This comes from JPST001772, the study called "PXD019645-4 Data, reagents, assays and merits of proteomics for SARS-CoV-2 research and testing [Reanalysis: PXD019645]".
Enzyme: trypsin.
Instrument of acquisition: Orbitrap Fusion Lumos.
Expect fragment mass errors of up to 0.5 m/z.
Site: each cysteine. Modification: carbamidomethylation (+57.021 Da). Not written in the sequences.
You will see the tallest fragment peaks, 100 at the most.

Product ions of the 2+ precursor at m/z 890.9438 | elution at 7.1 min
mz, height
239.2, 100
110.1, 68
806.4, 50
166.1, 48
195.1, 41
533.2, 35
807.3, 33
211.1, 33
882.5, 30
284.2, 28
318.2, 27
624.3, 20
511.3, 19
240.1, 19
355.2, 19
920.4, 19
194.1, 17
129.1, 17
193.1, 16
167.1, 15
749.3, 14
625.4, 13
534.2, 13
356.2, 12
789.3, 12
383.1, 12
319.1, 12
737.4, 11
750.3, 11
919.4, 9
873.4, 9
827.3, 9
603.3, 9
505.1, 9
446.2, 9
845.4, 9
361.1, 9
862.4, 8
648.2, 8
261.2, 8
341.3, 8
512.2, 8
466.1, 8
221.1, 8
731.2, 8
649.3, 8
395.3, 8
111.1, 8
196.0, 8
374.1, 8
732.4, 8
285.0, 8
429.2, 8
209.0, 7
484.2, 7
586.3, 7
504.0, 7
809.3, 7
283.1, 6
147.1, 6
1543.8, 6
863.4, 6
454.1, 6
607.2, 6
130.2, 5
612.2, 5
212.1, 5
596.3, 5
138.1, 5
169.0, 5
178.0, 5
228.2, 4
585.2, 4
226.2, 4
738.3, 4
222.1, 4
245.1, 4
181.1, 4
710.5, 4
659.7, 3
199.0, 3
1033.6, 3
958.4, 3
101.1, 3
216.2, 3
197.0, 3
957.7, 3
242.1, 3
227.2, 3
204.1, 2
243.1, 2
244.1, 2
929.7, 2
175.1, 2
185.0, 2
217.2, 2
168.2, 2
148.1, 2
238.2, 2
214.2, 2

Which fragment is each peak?
y1-H2O at 129.1; y1 at 147.1; a2 at 211.1; b2-H2O at 221.1; b2 at 239.2; y2 at 261.2; y3 at 318.2; y4-NH3 at 429.2; y4 at 446.2; y5 at 533.2; y5 isotope at 534.2; b6-H2O at 603.3; y6 at 648.2; y7 or b7 at 749.3; y8-NH3 at 789.3; y8 at 806.4; y8 isotope at 807.3; b8-NH3 at 845.4; b8 at 862.4; b8 isotope at 863.4; y9 at 919.4; b9-NH3 at 958.4

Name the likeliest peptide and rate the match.
HTPADVQLIGTDSQGNK
Certainty: secure, 99%

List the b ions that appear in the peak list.
b2 and b8.